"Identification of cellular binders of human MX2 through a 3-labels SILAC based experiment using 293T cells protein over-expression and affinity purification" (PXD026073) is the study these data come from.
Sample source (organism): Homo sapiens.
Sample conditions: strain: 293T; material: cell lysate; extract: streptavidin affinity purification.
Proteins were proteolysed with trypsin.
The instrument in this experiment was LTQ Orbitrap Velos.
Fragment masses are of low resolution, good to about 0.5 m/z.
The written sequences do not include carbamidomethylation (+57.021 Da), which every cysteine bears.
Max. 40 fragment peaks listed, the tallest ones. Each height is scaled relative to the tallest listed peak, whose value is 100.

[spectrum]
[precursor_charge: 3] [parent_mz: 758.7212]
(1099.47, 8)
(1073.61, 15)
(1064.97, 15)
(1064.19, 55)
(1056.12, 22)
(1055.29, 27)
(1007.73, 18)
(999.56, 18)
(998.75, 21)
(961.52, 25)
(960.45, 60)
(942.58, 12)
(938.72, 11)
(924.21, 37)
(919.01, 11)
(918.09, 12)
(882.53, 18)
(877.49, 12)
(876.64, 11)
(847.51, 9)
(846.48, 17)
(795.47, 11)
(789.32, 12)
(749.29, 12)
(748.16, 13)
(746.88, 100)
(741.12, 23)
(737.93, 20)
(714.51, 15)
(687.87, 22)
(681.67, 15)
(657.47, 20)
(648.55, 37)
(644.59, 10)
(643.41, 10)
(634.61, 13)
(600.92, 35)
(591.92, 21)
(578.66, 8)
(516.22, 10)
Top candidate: no reliable match
Observed mass: 2273.142 Da